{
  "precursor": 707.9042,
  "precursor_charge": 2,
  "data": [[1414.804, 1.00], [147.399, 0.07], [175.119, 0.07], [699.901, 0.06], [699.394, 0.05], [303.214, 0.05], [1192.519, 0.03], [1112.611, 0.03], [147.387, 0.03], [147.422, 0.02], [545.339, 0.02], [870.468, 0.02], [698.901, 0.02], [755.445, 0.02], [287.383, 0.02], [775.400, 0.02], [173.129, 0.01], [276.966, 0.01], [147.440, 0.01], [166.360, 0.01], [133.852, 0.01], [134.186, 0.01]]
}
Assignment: RLVTAVN[Deamidated]DIEKR
Conf.: 0.90
Mods: deamidation on N7
Calculated mass: 1413.7940 Da
Error: -0.1 ppm
Share of listed intensity explained: 85%
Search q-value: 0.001
Measured neutral mass: 1413.794 Da
Annotated peaks: 175.119 is y1; 303.214 is y2; 545.339 is y4; 775.400 is y6; 755.445 is b7; 870.468 is b8; 1112.611 is b10; 698.901 is p-18^2; 699.394 is p-17^2; 1414.804 is p; 699.901 is p-17^2+i

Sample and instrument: Species in the dataset: Spodoptera frugiperda and Trichoplusia ni. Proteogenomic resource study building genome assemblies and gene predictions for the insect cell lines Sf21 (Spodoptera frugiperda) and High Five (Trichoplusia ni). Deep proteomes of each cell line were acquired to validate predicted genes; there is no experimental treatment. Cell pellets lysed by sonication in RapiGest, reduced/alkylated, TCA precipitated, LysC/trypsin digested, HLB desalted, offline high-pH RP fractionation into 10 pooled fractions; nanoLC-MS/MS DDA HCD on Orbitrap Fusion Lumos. Digestion: trypsin. Fragments with a clear isotope pattern were recalculated as singly charged ions.